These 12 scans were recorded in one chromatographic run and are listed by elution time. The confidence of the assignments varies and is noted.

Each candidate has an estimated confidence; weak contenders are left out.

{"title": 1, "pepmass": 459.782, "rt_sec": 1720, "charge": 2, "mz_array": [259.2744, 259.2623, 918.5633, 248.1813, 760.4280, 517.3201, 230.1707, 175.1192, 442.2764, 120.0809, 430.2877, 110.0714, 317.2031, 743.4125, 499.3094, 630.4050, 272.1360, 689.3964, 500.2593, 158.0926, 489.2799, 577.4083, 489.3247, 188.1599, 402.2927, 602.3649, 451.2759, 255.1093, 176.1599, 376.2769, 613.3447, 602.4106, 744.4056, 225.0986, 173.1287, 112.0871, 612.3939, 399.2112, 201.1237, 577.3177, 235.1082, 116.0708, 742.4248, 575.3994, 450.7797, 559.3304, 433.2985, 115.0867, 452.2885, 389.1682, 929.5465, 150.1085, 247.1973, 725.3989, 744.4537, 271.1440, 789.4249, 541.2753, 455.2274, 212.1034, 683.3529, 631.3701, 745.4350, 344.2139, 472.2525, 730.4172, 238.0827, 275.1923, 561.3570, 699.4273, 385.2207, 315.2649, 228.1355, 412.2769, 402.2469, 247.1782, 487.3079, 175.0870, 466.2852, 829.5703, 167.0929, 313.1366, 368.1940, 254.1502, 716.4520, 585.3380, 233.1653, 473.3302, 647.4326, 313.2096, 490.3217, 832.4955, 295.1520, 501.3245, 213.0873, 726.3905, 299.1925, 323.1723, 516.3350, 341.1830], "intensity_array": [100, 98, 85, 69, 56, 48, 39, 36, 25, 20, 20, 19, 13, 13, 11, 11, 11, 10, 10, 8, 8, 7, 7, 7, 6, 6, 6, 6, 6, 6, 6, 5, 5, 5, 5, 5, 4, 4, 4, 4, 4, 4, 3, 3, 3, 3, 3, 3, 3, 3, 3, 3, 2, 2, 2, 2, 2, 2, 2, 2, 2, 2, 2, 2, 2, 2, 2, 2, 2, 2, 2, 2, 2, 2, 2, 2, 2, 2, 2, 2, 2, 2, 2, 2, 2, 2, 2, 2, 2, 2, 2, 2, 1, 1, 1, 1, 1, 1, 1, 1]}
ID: unidentified

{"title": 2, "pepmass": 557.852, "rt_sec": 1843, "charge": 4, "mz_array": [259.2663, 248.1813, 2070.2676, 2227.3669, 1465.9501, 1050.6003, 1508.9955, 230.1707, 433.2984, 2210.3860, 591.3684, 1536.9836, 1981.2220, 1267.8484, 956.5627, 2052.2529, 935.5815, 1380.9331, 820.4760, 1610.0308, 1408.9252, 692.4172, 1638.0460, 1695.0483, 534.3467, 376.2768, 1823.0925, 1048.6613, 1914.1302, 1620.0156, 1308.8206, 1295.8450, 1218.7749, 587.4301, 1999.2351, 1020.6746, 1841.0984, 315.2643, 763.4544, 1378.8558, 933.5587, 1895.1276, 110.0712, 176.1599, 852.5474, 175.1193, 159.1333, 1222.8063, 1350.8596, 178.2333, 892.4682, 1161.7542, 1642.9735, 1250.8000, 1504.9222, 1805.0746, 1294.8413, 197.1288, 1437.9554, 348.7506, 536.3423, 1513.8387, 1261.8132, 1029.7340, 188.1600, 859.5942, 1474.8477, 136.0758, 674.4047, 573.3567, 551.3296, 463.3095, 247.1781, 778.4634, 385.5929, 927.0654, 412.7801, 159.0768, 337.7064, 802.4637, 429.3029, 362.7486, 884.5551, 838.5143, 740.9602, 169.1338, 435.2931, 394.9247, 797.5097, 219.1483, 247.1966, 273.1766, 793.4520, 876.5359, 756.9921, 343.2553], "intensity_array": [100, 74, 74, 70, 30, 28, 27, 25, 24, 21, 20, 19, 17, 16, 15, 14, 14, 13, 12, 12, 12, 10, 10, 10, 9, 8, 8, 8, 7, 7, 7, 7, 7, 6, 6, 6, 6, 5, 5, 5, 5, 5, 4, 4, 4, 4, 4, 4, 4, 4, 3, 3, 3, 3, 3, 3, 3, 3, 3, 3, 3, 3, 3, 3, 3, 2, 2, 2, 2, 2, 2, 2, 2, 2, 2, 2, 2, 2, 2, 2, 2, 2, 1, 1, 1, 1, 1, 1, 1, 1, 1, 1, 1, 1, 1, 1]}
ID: (tmt)-IGQVIK(tmt)LPQTASASK(tmt), 40%
Peak annotations:
| m/z | ion |
|---|---|
| 230.1707 | cleaved tag |
| 315.2643 | a1 |
| 337.7064 | y5-H2O++ |
| 343.2553 | b1 |
| 376.2768 | y1 |
| 463.3095 | y2 |
| 534.3467 | y3 |
| 674.4047 | y5-H2O |
| 692.4172 | y5 |
| 927.0654 | b14++ |
| 1508.9955 | a10 |
| 1536.9836 | b10 |
| 1695.0483 | b12 |

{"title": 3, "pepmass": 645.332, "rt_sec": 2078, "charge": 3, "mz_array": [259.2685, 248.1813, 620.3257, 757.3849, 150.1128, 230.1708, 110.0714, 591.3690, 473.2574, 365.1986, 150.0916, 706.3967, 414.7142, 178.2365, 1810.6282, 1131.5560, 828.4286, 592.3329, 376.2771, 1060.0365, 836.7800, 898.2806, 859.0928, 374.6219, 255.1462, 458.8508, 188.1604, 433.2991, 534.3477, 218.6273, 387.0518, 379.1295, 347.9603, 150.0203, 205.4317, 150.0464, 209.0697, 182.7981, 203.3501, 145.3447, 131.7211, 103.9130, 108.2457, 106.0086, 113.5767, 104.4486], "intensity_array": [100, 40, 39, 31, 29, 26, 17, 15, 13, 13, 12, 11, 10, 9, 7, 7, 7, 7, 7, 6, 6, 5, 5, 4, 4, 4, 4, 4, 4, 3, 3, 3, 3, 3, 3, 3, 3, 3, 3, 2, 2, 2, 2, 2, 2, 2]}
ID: unassigned

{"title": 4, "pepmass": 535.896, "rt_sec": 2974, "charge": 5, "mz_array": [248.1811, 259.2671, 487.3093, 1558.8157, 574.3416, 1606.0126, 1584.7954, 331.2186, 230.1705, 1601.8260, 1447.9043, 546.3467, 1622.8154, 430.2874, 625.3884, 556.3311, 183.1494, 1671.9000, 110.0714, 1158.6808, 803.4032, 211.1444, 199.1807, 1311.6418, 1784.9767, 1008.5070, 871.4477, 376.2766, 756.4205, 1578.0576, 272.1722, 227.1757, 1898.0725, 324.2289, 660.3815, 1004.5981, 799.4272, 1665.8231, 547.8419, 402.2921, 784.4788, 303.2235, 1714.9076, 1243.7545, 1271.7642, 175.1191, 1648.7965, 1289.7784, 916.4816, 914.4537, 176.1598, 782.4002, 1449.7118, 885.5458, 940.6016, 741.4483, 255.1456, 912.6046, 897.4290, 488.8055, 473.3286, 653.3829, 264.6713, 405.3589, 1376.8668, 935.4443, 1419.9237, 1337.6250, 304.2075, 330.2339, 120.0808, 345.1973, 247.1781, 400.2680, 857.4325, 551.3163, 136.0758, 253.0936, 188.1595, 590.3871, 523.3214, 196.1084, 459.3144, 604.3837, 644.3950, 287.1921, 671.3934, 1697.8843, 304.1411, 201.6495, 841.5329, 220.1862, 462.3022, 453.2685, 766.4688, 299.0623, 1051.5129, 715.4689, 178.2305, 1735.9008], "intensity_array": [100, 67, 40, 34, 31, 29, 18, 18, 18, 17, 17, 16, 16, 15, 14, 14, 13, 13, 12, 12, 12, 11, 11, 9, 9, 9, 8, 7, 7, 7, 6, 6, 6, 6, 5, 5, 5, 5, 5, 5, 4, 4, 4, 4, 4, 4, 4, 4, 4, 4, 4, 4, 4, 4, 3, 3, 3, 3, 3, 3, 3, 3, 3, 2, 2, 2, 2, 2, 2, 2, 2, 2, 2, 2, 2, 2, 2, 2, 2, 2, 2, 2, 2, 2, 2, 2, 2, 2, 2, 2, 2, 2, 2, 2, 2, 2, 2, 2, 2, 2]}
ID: unknown

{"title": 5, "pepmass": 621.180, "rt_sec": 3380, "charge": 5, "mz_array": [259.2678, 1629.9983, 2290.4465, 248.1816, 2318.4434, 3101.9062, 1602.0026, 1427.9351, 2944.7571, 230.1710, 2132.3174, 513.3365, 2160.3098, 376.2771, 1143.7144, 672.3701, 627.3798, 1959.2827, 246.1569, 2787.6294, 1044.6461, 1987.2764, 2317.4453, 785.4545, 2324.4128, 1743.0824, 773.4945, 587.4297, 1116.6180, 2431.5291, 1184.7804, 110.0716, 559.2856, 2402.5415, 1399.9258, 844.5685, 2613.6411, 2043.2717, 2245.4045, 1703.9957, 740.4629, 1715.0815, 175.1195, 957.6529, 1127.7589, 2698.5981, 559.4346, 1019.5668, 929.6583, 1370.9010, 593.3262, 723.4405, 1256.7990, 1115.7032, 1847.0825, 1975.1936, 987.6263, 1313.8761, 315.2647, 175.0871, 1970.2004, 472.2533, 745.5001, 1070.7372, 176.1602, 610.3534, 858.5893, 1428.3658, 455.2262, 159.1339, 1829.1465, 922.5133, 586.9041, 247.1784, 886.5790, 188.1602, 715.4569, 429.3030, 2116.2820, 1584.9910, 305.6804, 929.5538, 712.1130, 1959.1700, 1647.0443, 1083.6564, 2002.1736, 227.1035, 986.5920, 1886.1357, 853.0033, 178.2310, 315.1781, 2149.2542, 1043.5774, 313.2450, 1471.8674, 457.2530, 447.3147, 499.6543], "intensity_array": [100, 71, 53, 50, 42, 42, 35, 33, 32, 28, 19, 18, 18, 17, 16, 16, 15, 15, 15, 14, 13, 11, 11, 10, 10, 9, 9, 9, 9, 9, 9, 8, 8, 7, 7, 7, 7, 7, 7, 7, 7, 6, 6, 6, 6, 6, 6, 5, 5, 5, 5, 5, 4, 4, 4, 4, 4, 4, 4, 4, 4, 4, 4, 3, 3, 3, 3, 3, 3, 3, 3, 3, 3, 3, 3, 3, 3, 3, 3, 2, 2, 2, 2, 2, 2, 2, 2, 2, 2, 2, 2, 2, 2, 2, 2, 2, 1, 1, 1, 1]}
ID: not identified

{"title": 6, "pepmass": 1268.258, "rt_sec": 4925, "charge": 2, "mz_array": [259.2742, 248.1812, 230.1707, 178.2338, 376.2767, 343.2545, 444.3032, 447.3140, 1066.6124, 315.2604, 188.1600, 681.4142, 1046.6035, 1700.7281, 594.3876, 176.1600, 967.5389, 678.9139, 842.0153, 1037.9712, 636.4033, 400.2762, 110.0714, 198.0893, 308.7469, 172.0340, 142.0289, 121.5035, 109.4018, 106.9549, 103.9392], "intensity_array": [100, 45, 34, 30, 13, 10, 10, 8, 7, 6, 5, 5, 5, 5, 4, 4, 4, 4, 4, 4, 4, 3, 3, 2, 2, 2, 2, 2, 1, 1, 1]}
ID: not identified

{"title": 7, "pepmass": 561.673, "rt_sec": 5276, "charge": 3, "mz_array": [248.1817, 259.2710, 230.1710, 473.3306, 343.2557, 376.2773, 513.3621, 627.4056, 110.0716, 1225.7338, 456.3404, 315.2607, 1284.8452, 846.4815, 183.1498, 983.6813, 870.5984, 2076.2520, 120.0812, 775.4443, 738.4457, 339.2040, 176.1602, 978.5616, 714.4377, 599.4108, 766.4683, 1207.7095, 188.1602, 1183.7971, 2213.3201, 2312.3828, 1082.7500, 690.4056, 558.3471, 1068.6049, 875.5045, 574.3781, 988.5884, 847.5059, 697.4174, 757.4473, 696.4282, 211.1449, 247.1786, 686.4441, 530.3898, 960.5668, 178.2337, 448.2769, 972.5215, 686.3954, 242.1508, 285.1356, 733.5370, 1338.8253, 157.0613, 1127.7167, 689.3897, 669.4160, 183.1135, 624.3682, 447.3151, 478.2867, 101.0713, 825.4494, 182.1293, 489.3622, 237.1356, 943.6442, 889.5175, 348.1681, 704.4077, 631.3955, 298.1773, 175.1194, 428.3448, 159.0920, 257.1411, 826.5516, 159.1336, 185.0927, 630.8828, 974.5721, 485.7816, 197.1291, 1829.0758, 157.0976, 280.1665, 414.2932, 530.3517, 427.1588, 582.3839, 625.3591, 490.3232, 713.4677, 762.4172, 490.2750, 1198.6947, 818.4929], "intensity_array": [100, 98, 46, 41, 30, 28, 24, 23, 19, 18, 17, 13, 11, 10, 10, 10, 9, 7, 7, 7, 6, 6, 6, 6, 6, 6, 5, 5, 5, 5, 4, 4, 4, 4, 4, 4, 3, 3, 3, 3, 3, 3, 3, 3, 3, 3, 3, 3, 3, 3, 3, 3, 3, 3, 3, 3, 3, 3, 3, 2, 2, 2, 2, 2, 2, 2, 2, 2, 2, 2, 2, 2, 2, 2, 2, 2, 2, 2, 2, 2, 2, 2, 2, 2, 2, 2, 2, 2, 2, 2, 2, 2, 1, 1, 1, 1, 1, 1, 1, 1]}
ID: no reliable match

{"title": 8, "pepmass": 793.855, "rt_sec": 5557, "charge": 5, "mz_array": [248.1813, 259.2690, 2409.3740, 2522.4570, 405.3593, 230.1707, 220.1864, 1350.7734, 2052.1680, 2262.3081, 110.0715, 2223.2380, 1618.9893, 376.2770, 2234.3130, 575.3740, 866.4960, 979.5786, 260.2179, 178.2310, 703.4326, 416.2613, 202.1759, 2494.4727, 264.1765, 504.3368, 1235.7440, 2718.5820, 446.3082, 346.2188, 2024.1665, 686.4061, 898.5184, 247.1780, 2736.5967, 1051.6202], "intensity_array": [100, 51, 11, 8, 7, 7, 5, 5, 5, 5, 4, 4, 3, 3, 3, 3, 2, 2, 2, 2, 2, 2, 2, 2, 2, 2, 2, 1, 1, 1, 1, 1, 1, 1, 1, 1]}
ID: no peptide assigned

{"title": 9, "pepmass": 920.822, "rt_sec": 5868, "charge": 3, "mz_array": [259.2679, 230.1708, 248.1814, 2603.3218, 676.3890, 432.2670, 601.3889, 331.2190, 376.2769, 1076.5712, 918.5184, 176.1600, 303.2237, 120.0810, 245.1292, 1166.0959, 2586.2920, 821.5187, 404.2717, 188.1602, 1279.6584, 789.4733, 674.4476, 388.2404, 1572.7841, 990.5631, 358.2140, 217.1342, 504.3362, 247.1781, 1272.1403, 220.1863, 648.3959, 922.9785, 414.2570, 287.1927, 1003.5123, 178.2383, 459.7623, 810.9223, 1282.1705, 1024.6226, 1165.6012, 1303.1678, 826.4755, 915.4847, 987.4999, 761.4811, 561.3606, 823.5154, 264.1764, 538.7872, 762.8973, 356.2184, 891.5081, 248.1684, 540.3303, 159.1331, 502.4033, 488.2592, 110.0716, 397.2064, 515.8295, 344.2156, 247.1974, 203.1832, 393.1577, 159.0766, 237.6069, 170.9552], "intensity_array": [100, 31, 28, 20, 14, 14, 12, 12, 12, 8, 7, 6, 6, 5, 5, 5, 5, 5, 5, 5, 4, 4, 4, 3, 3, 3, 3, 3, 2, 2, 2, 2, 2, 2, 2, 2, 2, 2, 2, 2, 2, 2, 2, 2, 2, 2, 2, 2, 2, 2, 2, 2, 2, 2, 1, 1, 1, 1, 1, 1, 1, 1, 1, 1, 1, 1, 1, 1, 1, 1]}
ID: no peptide assigned

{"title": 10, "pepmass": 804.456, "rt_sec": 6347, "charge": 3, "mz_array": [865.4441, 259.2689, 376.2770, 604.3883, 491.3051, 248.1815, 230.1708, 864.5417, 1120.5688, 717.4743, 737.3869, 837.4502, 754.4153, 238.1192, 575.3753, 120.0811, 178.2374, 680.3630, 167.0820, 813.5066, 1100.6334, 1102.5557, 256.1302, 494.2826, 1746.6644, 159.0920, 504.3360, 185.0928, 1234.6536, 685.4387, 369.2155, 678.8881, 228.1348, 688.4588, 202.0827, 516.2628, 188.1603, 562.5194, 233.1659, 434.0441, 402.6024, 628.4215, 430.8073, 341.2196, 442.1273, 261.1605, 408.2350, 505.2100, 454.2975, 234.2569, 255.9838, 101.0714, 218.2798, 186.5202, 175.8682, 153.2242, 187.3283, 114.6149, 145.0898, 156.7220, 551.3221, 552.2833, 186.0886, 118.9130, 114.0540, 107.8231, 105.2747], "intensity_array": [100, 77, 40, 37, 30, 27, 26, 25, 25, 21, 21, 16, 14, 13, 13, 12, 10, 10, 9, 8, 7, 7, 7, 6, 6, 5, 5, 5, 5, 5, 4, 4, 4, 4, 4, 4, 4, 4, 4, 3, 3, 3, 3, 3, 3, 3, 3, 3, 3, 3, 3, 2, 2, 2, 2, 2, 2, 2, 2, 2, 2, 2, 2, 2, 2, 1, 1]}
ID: (tmt)-YTWGQPSALSNIFLIDK(tmt), 90%
Modifications: a TMT 6/10/11-plex tag on the N-terminus and a TMT 6/10/11-plex tag on K17
Explained intensity: 63%
Peak annotations:
| m/z | ion |
|---|---|
| 101.0714 | imm Q |
| 120.0811 | imm F |
| 159.0920 | imm W |
| 167.0820 | int PS-H2O |
| 185.0928 | int PS |
| 186.0886 | int GQ |
| 202.0827 | int SN |
| 228.1348 | int NI |
| 230.1708 | cleaved tag |
| 233.1659 | int IF-CO |
| 238.1192 | int PSA-H2O |
| 256.1302 | int PSA |
| 261.1605 | int IF |
| 369.2155 | int PSAL |
| 376.2770 | y1 |
| 491.3051 | y2 |
| 494.2826 | b2 |
| 604.3883 | y3 |
| 680.3630 | b3 |
| 717.4743 | y4 |
| 737.3869 | b4 |
| 837.4502 | a5 |
| 864.5417 | y5 |
| 865.4441 | b5 |
| 1102.5557 | b8-H2O |
| 1120.5688 | b8 |
Probable second peptide in the scan: (tmt)-VSVIGAGFTGATTAFLIAQK(tmt) (3+, m/z 804.14): y2 504.3360, y3 575.3753, b4 628.4215, y4 688.4588, b7 813.5066

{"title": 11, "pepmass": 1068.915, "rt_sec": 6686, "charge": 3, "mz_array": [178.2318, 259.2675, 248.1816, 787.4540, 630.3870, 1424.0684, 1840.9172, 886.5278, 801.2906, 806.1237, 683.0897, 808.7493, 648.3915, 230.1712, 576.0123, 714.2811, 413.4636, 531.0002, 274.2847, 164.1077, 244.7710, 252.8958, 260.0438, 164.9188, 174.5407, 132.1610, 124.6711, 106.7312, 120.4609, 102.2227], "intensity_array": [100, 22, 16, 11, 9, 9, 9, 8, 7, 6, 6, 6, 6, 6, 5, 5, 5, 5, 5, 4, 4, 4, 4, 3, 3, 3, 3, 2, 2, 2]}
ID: not identified

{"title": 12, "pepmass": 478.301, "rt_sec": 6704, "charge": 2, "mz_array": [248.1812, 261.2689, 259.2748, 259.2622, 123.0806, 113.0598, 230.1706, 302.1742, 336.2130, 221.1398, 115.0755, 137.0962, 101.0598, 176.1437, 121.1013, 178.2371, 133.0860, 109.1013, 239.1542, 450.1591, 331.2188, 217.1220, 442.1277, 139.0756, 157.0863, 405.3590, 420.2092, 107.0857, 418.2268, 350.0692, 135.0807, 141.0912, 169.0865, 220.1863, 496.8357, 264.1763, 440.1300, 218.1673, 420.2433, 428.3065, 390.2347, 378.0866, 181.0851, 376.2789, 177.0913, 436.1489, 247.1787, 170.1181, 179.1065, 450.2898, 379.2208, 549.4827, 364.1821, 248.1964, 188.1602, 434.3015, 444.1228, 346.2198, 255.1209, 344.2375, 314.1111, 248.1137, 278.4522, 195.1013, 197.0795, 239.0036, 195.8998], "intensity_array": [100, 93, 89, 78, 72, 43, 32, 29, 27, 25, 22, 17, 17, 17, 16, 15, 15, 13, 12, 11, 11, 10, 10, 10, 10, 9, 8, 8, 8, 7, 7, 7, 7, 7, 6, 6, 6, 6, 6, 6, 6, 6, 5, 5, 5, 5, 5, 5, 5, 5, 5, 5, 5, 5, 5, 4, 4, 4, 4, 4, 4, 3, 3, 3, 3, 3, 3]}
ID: unknown

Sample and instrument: Taxonomy: Bacillus subtilis PY79. The sample: strain: PY79; material: mature spores; extract: high pH reversed-phase peptide fraction; fraction: 8. The protein sample was treated with trypsin for digestion. The instrument in this experiment was Orbitrap Fusion.